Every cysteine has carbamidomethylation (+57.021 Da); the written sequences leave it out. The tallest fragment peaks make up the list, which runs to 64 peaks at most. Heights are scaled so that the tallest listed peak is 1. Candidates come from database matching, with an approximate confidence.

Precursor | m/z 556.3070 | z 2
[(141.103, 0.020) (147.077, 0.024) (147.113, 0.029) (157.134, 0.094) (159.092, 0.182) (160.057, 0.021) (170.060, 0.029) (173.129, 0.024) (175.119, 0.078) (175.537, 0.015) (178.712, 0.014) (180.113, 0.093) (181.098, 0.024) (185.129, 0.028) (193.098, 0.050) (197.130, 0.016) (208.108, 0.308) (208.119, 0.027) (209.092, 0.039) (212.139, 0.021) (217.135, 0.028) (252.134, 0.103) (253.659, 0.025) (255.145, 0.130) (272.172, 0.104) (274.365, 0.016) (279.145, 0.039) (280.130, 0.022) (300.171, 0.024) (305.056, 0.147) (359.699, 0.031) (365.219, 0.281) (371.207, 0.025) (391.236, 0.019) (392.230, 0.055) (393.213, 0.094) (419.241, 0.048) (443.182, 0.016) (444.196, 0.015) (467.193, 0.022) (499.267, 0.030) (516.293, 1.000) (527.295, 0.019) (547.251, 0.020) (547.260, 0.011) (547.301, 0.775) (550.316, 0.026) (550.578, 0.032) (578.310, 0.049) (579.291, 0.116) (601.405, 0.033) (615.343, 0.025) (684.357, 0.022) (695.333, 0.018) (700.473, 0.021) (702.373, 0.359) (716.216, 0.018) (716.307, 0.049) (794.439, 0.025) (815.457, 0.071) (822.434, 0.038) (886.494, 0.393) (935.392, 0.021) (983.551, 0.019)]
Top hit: QPALWPFPR
How sure: confident
Runners-up: none close
Formula: C55H78N14O11; Calculated mass: 1110.5974 Da; Organism: Mus musculus; Specificity: one end was not made by the enzyme; Order not shown by the fragments: none
Labelled peaks:
175.119	y(1)
272.172	y(2)
419.241	y(3)
516.293	y(4)
702.373	y(5)
815.457	y(6)
886.494	y(7)
983.551	y(8)
255.145	y(2)-NH3
499.267	y(4)-NH3
208.108	b(2)-H2O
209.092	b(2)-NH3
279.145	b(3)-H2O
280.130	b(3)-NH3
392.230	b(4)-H2O
393.213	b(4)-NH3
578.310	b(5)-H2O
579.291	b(5)-NH3
822.434	b(7)-H2O
547.301	precursor-H2O(2+)
157.134	internal AL-CO
185.129	internal AL
300.171	internal LW
371.207	internal ALW
159.092	W immonium

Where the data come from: Source organism: Mus musculus. Sample conditions: material: cerebrospinal fluid. The proteins were cleaved with trypsin. Run on Q Exactive HF, fragmented with HCD.